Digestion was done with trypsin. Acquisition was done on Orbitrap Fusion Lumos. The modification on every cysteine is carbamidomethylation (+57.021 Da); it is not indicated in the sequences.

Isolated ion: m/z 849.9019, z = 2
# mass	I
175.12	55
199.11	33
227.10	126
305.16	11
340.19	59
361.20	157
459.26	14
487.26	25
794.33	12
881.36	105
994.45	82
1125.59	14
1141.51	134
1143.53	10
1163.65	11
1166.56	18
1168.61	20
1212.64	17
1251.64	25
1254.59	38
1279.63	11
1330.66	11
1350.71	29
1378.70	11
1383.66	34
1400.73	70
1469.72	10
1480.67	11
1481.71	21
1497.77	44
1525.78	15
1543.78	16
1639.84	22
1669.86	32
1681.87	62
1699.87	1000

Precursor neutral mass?
1697.789 Da, the result of (m/z minus 1.00728) times 2.

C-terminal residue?
R, arginine.

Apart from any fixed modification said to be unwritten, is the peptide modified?
No modification to report.

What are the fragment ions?
  175.12 y1
  340.19 int(PEI)
  361.20 y2
  487.26 int(PEIF)
  794.33 y6
  881.36 y7
  994.45 y8
  1141.51 y9
  1254.59 y10

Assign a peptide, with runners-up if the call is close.
FAPEIFISCSADWR
Estimated confidence: confident, 99%

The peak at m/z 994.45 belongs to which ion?
Peak m/z 994.45 -> y8: the last 8 residues (ISCSADWR), charge 1+.